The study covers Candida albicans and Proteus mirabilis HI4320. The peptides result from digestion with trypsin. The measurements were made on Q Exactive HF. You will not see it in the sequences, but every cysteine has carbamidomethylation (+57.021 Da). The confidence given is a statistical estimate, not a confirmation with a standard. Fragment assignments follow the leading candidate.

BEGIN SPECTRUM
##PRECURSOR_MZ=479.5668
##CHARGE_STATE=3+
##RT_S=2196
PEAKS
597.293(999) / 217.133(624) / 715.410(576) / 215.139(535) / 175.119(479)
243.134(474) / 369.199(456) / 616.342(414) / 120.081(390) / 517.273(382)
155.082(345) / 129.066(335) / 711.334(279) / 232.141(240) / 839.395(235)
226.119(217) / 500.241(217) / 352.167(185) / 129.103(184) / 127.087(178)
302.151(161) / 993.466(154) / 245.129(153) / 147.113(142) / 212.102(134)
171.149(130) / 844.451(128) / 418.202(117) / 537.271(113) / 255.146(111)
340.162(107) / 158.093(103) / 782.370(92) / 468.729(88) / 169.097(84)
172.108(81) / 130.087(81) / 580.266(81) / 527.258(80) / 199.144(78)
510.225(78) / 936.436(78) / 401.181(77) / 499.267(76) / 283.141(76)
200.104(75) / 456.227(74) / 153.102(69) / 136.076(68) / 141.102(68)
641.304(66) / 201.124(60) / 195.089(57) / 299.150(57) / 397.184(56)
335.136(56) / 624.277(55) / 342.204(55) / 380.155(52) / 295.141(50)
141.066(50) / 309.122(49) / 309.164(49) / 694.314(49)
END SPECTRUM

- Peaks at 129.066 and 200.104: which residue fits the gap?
  The gap amounts to 71.038; the matching residue is alanine (A) at residue mass 71.037.

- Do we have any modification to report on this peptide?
  The answer is no.

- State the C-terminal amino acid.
  Arginine (R)

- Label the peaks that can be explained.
  y1 +R	175.119
y2 +G	232.141
y3 +H	369.199
y4 +M	500.241
y5 +P	597.293
y5^2	299.150
y6 +N	711.334
y7 +A	782.370
y8 +G	839.395
y9 +P	936.436
y9^2	468.729
y10 +G	993.466
b2 +AG	129.066
b3 +A	200.104
y1-NH3	158.093
y5-NH3	580.266
y6-NH3	694.314
a3	172.108
int(GP-CO)	127.087
int(AP-CO)	141.102
int(GP)	155.082
int(AP)	169.097
int(HG)	195.089
int(NP)	212.102
int(PF-CO)	217.133
int(GAP)	226.119
int(PF)	245.129
int(ANP)	283.141
int(PFG)	302.151
int(PGAN)	340.162
int(PFGPG)	456.227
int(PFGPGA)	527.258
imm. F	120.081

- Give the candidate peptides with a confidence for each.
  AGAPFGPGANPMHGR (confident)
Probable second peptide in the scan: LEVVVNER (2+), giving b2 243.134, b3 342.204, y3 418.202, y4 517.273, y5 616.342, y6 715.410, y7 844.451